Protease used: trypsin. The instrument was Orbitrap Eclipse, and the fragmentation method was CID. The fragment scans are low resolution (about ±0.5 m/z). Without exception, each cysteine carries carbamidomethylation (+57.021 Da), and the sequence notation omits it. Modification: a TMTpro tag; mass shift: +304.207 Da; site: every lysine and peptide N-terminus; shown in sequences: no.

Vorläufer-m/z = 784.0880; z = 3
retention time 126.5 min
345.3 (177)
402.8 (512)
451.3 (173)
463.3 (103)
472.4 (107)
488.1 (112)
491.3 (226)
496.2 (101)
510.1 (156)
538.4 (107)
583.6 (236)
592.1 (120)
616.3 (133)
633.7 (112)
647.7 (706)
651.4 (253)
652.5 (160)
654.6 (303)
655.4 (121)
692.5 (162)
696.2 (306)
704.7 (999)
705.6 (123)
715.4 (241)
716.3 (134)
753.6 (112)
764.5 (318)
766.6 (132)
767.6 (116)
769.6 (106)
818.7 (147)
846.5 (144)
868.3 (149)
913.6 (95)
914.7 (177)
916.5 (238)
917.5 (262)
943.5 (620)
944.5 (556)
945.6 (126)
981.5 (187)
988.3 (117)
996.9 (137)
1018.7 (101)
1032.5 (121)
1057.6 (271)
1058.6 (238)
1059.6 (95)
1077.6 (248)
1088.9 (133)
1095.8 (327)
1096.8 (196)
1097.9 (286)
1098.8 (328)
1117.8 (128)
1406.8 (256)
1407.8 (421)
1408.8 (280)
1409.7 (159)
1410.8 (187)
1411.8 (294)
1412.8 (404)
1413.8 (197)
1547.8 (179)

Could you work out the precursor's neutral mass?
Taking the proton mass 1.00728 off the m/z and then multiplying by 3 gives 2349.242 Da.

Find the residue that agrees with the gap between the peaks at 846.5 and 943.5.
A difference of 97.0 is observed; it matches proline (P), residue mass 97.1.

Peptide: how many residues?
It has 17 residues.

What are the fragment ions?
488.1 = y4; 616.3 = y5; 715.4 = y6; 846.5 = y7; 943.5 = y8; 472.4 = y8^2; 1057.6 = y9; 345.3 = b3^2; 402.8 = b4^2; 1018.7 = b6; 510.1 = b6^2; 583.6 = b7^2; 647.7 = b8^2; 1407.8 = b9; 704.7 = b9^2; 818.7 = b11^2; 868.3 = b12^2; 996.9 = b14^2; 1032.5 = b15^2; 1088.9 = b16^2; 716.3 = y6+i; 1408.8 = b9+i

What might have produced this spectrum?
RIDDTIFQNPMVQEAIR
P(correct): 0.99

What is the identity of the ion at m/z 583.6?
The ion at m/z 583.6 is b7^2, corresponding to the first 7 residues (RIDDTIF), charge 2+.

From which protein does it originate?
E3 ubiquitin-protein ligase XIAP (XIAP, P98170), residues 365 to 381.

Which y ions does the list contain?
y4, y5, y6, y7, y8 and y9.

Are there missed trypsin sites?
Yes; the enzyme missed 1, after R1.